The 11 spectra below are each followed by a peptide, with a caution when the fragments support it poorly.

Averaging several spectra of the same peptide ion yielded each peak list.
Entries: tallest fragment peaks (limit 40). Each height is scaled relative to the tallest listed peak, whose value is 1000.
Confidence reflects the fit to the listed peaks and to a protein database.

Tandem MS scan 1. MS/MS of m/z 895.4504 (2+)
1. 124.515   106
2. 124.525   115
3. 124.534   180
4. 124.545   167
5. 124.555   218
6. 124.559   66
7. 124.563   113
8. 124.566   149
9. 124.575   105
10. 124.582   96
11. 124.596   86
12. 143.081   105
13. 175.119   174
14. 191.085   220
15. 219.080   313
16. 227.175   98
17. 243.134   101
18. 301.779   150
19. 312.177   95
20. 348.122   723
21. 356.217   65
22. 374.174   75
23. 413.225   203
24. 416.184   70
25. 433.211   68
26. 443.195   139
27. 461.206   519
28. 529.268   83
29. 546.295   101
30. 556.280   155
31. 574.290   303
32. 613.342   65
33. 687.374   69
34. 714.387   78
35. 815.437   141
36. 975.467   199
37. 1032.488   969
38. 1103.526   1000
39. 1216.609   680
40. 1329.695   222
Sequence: SMELLLAGC(cam)TTTVTHR
Confidence: confident, 99%
Monoisotopic mass: 1788.8862 Da | Stretches of unproven order: S1-M2, T12-V13
Assigned peaks: 175.119 is y1, 191.085 is a2, 219.080 is b2, 227.175 is LL internal, 243.134 is EL internal, 312.177 is y2, 348.122 is b3, 356.217 is ELL internal, 374.174 is MEL internal, 413.225 is y3, 433.211 is a4, 443.195 is b4-H2O, 461.206 is b4, 546.295 is a5, 556.280 is b5-H2O, 574.290 is b5, 613.342 is y5, 687.374 is b6, 714.387 is y6, 815.437 is b8, 975.467 is b9, 1032.488 is y9, 1103.526 is y10, 1216.609 is y11, 1329.695 is y12

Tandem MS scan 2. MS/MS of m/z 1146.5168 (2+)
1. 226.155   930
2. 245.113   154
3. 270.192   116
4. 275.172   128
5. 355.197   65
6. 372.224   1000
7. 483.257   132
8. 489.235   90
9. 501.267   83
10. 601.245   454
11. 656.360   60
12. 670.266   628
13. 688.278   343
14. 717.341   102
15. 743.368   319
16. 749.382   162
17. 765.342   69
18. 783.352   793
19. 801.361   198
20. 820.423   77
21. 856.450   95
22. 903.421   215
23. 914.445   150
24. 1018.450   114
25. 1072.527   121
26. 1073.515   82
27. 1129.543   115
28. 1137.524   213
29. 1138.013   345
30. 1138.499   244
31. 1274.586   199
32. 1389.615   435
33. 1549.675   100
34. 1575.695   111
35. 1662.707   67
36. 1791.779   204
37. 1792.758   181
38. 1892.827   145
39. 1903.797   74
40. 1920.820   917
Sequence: RIPSSSDLSESDDWSEEPKQ
Confidence: confident, 99%
Monoisotopic mass: 2291.0190 Da | Stretches of unproven order: R1-I2, P3-D7, S9-E10, S11-D12, S15-E16, K19-Q20
Assigned peaks: 226.155 is PK internal, 270.192 is b2, 275.172 is y2, 355.197 is y3-NH3, 372.224 is y3, 483.257 is y4-H2O, 501.267 is y4, 717.341 is y6, 743.368 is b7, 856.450 is b8, 903.421 is y7, 1018.450 is y8, 1072.527 is b10, 1073.515 is b10 isotope, 1138.013 is parent-NH3++, 1138.499 is parent-NH3++ isotope, 1274.586 is b12, 1389.615 is b13, 1549.675 is y13, 1575.695 is b14, 1791.779 is b16, 1792.758 is b16 isotope, 1892.827 is a17, 1903.797 is b17-NH3, 1920.820 is b17

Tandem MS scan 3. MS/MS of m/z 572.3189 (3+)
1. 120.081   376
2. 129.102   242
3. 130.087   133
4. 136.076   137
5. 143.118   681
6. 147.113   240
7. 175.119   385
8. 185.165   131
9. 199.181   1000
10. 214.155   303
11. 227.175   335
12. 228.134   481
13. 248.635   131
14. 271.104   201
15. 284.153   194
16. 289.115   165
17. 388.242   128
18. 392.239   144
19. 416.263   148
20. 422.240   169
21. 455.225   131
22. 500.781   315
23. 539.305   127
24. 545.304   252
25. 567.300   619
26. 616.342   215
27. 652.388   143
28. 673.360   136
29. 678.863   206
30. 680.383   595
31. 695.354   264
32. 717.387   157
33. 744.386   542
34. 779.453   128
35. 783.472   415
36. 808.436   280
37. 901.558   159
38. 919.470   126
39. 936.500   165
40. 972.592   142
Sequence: RNPQALVQLC(cam)LGAFK
Confidence: confident, 99%
Monoisotopic mass: 1713.9348 Da | Stretches of unproven order: R1-Q4, C10-L11, G12-F14
Assigned peaks: 120.081 is imm F, 129.102 is y1-H2O, 130.087 is y1-NH3, 147.113 is y1, 248.635 is b4++, 284.153 is b5++, 422.240 is y4, 539.305 is a5, 567.300 is b5, 652.388 is a6, 680.383 is b6, 695.354 is y6, 779.453 is b7, 808.436 is y7, 919.470 is y8-NH3, 936.500 is y8

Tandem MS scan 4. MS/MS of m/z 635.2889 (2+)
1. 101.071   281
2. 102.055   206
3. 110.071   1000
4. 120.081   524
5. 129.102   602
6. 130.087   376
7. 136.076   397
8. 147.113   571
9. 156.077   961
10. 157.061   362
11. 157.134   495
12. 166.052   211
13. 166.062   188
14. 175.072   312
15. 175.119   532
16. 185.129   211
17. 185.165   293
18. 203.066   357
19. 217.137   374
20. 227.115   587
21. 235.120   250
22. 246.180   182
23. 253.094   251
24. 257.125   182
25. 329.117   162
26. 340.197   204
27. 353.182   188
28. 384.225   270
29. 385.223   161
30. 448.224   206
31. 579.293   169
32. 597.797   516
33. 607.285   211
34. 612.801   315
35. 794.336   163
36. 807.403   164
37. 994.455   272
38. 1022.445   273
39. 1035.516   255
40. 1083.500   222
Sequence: SDNDELQQIAH
Confidence: fairly confident, 90%
Monoisotopic mass: 1268.5633 Da | Stretches of unproven order: S1-D2, N3-Q8
Assigned peaks: 101.071 is imm Q, 102.055 is imm E, 110.071 is imm H, 156.077 is y1, 175.072 is a2, 203.066 is b2, 227.115 is y2, 340.197 is y3, 579.293 is y5-NH3

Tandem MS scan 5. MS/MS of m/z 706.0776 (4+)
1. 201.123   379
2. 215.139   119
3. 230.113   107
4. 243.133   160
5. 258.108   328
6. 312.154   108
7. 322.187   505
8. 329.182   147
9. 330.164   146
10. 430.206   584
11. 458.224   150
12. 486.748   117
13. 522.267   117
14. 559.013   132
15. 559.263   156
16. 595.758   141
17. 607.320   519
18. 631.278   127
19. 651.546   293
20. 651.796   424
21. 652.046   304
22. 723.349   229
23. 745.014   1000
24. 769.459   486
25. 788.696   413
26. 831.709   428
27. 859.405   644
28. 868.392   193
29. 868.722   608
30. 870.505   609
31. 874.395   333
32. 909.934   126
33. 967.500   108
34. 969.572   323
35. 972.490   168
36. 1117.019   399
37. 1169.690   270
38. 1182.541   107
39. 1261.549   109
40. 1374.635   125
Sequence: SLQEMPAWREEYEEALHDGVEFR
Confidence: fairly confident, 90%
Monoisotopic mass: 2820.2813 Da | Stretches of unproven order: S1-L2, P6-E14, H17-D18, G19-E21, F22-R23
Assigned peaks: 201.123 is b2, 230.113 is QE-CO internal, 258.108 is QE internal, 312.154 is b3-NH3, 322.187 is y2, 329.182 is b3, 430.206 is y7++, 458.224 is b4, 486.748 is y8++, 522.267 is y9++, 607.320 is y5, 745.014 is y18+++, 788.696 is y19+++, 831.709 is y20+++, 859.405 is y7, 874.395 is y21+++, 972.490 is y8, 1117.019 is y18++, 1182.541 is y19++

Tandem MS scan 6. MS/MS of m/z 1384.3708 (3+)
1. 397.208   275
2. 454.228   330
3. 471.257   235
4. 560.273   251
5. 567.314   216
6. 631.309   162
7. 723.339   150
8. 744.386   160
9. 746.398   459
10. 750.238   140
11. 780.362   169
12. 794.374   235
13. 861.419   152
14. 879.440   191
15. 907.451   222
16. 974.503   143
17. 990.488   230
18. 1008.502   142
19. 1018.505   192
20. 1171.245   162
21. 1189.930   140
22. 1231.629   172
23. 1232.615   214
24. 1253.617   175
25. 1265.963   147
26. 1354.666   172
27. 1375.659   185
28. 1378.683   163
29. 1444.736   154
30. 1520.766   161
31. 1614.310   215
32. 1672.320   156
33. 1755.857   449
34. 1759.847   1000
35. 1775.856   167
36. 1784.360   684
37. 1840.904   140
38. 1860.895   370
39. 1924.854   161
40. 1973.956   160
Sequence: SGVINLGPADSTFLANVAHSAEQWQLNVEKLDAQGIMAR
Confidence: fairly confident, 90%
Monoisotopic mass: 4150.0906 Da | Stretches of unproven order: S1-N5, P8-D10, S11-A15, N16-L26, N27-V28, E29-K30, A33-R39
Assigned peaks: 454.228 is b5-NH3, 471.257 is b5, 567.314 is b6-NH3, 746.398 is y7, 861.419 is y8, 907.451 is b10-NH3, 974.503 is y9, 1231.629 is y11, 1232.615 is y11 isotope, 1354.666 is y24++, 1378.683 is parent-NH3+++, 1444.736 is y13, 1614.310 is y29++, 1755.857 is y32++, 1775.856 is y33-NH3++, 1784.360 is y33++, 1840.904 is y34++

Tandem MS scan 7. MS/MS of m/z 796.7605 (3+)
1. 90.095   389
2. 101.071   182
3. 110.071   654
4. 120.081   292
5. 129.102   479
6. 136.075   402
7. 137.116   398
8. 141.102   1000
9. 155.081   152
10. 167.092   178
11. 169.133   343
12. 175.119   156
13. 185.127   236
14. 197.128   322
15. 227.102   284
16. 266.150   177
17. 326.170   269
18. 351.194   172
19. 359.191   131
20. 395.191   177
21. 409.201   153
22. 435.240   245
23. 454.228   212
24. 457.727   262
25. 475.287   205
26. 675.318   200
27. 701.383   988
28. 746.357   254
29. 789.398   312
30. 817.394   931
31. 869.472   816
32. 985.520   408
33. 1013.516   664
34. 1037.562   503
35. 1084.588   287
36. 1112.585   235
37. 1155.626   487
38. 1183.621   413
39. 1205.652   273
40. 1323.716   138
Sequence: RFGQGEAAPVVAPAPAPAPEVQTK
Confidence: fairly confident, 90%
Monoisotopic mass: 2387.2597 Da | Stretches of unproven order: R1-E6, P13-A14, P15-A16, P17-A18, P19-E20, V21-K24
Assigned peaks: 101.071 is imm Q, 120.081 is imm F, 129.102 is y1-H2O, 169.133 is PV-CO internal, 197.128 is PV internal, 227.102 is PE internal, 266.150 is PAP internal, 326.170 is PEV internal, 351.194 is y6++, 359.191 is y3-NH3, 395.191 is PAPE internal, 409.201 is b8++, 435.240 is y8++, 454.228 is PEVQ internal, 457.727 is b9++, 475.287 is y4, 675.318 is b6, 701.383 is y6, 746.357 is b7, 789.398 is a8, 817.394 is b8, 869.472 is y8, 985.520 is a10, 1013.516 is b10, 1037.562 is y10, 1084.588 is a11, 1112.585 is b11, 1155.626 is a12, 1183.621 is b12, 1205.652 is y12

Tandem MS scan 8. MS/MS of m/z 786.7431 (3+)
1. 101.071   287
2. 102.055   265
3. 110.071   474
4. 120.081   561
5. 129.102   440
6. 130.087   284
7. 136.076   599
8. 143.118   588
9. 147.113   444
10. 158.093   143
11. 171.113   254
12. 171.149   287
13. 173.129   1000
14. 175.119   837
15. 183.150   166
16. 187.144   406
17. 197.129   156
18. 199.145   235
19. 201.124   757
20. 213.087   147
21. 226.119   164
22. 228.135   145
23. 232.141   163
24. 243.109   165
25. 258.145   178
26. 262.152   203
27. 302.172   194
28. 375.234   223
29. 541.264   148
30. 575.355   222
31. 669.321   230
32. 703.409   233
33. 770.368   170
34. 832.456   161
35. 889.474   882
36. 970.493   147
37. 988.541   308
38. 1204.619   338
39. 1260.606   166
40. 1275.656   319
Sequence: SITPDTLNQIASEVGEQSIISR
Confidence: confident, 99%
Monoisotopic mass: 2357.2074 Da | Stretches of unproven order: S1-I2, P4-Q9, S12-E13, S18-I19
Assigned peaks: 101.071 is imm Q, 102.055 is imm E, 158.093 is y1-NH3, 173.129 is a2, 175.119 is y1, 201.124 is b2, 213.087 is PD internal, 228.135 is LN internal, 243.109 is NQ internal, 262.152 is y2, 302.172 is b3, 375.234 is y3, 541.264 is PDTLN internal, 575.355 is y5, 669.321 is PDTLNQ internal, 703.409 is y6, 832.456 is y7, 889.474 is y8, 970.493 is b9, 988.541 is y9, 1204.619 is y11, 1275.656 is y12

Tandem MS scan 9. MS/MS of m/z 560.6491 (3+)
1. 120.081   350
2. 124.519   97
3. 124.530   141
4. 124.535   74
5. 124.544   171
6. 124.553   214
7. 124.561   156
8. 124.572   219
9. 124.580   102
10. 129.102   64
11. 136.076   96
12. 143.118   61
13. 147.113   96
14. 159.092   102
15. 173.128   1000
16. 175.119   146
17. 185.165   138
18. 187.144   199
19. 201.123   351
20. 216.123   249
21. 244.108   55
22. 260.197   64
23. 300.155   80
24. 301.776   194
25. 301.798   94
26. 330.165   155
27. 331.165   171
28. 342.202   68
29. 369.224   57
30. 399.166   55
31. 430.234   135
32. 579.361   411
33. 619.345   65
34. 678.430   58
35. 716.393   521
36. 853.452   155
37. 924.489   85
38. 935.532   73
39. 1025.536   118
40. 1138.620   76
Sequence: SLELVLTAHPTEITR
Confidence: confident, 99%
Monoisotopic mass: 1678.9254 Da | Stretches of unproven order: S1-L2, L4-V5, T11-T14
Assigned peaks: 173.128 is a2, 175.119 is y1, 201.123 is b2, 330.165 is b3, 342.202 is ELV internal, 619.345 is y5, 716.393 is y6, 853.452 is y7, 924.489 is y8, 1025.536 is y9, 1138.620 is y10

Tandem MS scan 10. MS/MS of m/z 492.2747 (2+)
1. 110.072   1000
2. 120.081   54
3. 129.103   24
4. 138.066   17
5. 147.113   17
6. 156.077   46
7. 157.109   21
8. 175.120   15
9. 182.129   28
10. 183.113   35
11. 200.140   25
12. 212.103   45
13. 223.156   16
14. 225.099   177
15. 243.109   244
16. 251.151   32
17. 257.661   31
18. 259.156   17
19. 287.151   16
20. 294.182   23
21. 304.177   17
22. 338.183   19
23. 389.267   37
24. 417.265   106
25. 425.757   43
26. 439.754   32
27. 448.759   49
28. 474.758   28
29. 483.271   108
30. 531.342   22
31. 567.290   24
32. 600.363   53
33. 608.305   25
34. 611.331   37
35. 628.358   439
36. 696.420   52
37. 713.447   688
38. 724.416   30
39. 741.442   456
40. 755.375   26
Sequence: RFLPNLHS
Confidence: confident, 99%
Monoisotopic mass: 982.5348 Da | Stretches of unproven order: R1-F2
Assigned peaks: 110.072 is imm H, 120.081 is imm F, 212.103 is PN internal, 223.156 is LH-CO internal, 225.099 is y2-H2O, 243.109 is y2, 251.151 is LH internal, 257.661 is b4++, 287.151 is b2-NH3, 304.177 is b2, 338.183 is y3-H2O, 389.267 is a3, 417.265 is b3, 439.754 is b7++, 483.271 is parent-H2O++, 567.290 is y5, 600.363 is a5, 611.331 is b5-NH3, 628.358 is b5, 713.447 is a6, 724.416 is b6-NH3, 741.442 is b6

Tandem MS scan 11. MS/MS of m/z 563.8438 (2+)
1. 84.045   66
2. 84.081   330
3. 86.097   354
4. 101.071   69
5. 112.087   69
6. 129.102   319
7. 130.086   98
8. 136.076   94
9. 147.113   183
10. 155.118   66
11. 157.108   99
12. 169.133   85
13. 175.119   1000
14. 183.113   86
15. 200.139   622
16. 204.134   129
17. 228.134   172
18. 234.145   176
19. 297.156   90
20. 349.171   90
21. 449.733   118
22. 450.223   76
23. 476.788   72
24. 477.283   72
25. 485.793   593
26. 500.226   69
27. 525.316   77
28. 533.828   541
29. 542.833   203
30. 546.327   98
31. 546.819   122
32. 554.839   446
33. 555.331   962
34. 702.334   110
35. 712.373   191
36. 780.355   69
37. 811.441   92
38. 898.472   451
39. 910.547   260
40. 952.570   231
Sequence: RLGIEINRR
Confidence: leaning, 70%
Other possibilities: LERRVAAVGR [doubtful, 5%]
Assigned peaks (top candidate): 84.045 is imm E-H2O, 86.097 is imm L/I, 112.087 is imm R-NH3, 157.108 is y1-H2O, 175.119 is y1, 200.139 is IN-CO internal, 228.134 is IN internal, 476.788 is b8++, 477.283 is y8-NH3++, 485.793 is y8++, 554.839 is parent-H2O++, 555.331 is parent-NH3++, 952.570 is b8

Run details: Sample origin: Escherichia coli. Fragmentation mode: HCD.